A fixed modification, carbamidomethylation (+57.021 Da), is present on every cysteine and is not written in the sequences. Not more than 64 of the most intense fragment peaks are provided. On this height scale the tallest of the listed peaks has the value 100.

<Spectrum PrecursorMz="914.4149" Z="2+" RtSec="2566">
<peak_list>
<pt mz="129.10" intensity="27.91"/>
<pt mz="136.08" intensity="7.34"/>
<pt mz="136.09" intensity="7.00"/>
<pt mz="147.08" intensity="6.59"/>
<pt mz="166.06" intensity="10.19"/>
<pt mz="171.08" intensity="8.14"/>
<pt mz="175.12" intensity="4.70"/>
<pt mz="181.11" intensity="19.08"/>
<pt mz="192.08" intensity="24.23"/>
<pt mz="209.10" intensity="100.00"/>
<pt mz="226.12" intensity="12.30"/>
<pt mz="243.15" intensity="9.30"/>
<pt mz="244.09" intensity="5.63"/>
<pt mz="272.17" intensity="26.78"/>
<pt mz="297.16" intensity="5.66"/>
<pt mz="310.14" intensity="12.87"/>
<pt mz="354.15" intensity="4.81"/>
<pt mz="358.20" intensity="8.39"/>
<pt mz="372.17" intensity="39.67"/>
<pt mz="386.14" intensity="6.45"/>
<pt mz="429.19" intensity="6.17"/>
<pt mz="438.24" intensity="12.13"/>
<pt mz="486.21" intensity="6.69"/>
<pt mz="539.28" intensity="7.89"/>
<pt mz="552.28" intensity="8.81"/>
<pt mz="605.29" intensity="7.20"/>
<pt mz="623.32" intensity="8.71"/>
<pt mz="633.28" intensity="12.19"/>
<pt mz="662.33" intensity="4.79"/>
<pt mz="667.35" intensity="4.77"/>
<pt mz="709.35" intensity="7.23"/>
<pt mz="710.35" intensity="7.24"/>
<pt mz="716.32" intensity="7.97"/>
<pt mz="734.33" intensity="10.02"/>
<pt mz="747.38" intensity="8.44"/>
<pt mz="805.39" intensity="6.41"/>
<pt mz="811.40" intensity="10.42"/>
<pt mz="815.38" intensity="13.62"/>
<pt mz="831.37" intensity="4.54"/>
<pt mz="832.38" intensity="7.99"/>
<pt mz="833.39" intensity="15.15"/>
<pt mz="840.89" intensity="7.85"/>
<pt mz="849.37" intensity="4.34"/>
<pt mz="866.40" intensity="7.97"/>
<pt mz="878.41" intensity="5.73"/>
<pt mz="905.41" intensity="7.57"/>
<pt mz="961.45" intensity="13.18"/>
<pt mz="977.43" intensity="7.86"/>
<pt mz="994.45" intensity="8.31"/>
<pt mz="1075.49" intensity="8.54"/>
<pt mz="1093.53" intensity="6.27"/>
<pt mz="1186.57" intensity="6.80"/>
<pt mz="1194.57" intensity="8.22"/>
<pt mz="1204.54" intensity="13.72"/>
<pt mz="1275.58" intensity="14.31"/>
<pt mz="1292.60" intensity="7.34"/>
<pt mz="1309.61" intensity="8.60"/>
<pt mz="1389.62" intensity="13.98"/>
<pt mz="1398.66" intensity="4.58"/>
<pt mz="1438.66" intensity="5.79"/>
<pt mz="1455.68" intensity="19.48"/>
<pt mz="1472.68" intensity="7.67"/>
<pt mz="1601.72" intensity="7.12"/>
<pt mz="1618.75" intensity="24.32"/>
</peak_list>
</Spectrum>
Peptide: AHYGGFTVQNEANKYQ as its M+1 isotope (prob. 90%)
Cleavages seen: 15 of 15
Protein match: Fibrinogen beta chain (FGB, P02675)
Location: 354-369
Protein's organism: Homo sapiens
Order taken from the database: none
Interpreted peaks: 209.10 b2+; 372.17 b3+; 1618.75 y14+; 1455.68 y13+; 181.11 a2+; 833.39 b8+; 1275.58 b12+; 1389.62 b13+; 1204.54 b11+; 815.38 b8-H2O+; 961.45 b9+; 310.14 y2+; 633.28 b6+; 438.24 y3+; 734.33 b7+; 243.15 internal-NK; 552.28 y4+; 623.32 y5+; 1075.49 b10+; 994.45 y8+; 1194.57 y10+; 832.38 b15-NH3++; 716.32 b7-H2O+; 866.40 y7+; 977.43 y8-NH3+; 840.89 b15++; 905.41 p-NH3++; 136.08 imm(Y); 605.29 a6+; 1601.72 y14-NH3+; 486.21 b5+; 147.08 y1+; 1093.53 y9+; 429.19 b4+; 1438.66 y13-NH3+; 878.41 y15++; 244.09 internal-NE; 354.15 b3-H2O+; 662.33 y11-H2O++; 1398.66 y12+; 849.37 y7-NH3+

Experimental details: In terms of species, the sample is from Homo sapiens. Conditions of this sample: material: lung tissue; clinical group: lung adenocarcinoma tumor; method: nanoLC-MS/MS, Q Exactive Plus, data-dependent, label-free. Fragmentation = HCD.